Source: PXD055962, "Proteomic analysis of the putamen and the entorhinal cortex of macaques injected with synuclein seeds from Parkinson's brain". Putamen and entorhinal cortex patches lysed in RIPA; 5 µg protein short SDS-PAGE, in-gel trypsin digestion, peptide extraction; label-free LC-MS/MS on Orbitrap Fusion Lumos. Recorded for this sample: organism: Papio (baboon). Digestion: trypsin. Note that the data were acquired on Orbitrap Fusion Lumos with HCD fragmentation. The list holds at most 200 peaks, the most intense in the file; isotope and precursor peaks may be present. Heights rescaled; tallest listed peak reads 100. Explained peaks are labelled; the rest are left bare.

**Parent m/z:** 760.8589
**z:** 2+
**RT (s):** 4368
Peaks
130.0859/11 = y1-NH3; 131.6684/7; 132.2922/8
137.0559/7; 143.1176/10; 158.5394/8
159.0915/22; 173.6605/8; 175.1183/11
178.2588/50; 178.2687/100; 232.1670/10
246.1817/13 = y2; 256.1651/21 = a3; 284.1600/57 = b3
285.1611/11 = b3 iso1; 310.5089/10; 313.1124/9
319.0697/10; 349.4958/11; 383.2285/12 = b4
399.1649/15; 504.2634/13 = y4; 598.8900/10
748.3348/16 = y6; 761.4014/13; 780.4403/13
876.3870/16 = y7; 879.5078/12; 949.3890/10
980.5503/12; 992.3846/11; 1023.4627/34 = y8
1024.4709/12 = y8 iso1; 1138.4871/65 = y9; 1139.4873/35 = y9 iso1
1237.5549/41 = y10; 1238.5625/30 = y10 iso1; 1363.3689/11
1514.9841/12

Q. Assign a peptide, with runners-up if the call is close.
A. (ac)-AGLVDFQDEEEVK
Conf.: high, 99%

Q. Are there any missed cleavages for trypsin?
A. None were missed.

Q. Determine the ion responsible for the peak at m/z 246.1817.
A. m/z 246.1817 is assigned as y2, that is, the last 2 residues (VK), charge 1+.

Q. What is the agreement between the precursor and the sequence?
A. Calculation gives m/z 760.8594, hence an error of -0.6 ppm.